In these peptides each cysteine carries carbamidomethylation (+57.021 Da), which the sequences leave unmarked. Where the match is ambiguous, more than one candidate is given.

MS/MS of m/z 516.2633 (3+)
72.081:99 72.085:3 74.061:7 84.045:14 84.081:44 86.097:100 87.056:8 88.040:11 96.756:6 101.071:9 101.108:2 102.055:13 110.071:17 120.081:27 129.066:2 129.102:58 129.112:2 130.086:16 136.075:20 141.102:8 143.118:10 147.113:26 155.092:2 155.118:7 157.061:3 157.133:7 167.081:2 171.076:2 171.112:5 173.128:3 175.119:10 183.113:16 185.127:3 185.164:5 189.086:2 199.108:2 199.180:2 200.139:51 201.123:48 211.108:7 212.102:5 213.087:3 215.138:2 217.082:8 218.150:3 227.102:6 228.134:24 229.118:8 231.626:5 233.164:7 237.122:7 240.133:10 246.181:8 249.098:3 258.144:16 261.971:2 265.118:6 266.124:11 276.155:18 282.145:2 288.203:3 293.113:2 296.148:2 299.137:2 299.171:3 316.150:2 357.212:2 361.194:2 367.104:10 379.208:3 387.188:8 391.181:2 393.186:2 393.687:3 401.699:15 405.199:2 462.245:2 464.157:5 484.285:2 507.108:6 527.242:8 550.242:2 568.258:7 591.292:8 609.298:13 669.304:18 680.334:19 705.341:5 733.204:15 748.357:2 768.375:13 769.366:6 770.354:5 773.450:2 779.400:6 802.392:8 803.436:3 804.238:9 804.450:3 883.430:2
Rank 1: HQLTEAVVTYEEK
ID confidence: 0.99
Modified residues: none | Elemental formula: C68H107N17O24 | Error: +0.4 ppm | Explained intensity: 64% | Protein: AAA+ ATPase domain-containing protein (TRIADDRAFT_20411, B3RPT9) | Observed mass: 1545.768 Da
Matched peaks: 147.113 is y1, 74.061 is y1(2+), 276.155 is y2, 405.199 is y3, 568.258 is y4, 669.304 is y5, 768.375 is y6, 266.124 is b2, 379.208 is b3, 609.298 is b5, 680.334 is b6, 779.400 is b7, 129.102 is y1-H2O, 130.086 is y1-NH3, 258.144 is y2-H2O, 387.188 is y3-H2O, 550.242 is y4-H2O, 249.098 is b2-NH3, 361.194 is b3-H2O, 462.245 is b4-H2O, 231.626 is b4-H2O(2+), 591.292 is b5-H2O, 296.148 is b5-H2O(2+), 143.118 is internal-AV-CO, 171.112 is internal-AV, 173.128 is internal-VT-CO, 183.113 is internal-VT-H2O, 201.123 is internal-VT, 215.138 is internal-LT, 237.122 is internal-TY-CO, 265.118 is internal-TY, 293.113 is internal-YE, 72.081 is imm(V), 84.045 is imm(E-H2O), 84.081 is imm(K-NH3), 86.097 is imm(L/I), 101.071 is imm(Q), 101.108 is imm(K), 102.055 is imm(E), 110.071 is imm(H), 136.075 is imm(Y)
Likely co-fragmented peptide: DLPNSLDEK, 2+, precursor 515.76. Ions: 229.118 is b2, 391.181 is y3, 527.242 is b5, 705.341 is y6, 802.392 is y7

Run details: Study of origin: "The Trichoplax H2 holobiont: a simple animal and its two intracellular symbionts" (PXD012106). Material from Trichoplax sp. H2 was analysed. Digestion protease: trypsin. How were the spectra acquired? On Q Exactive, using HCD.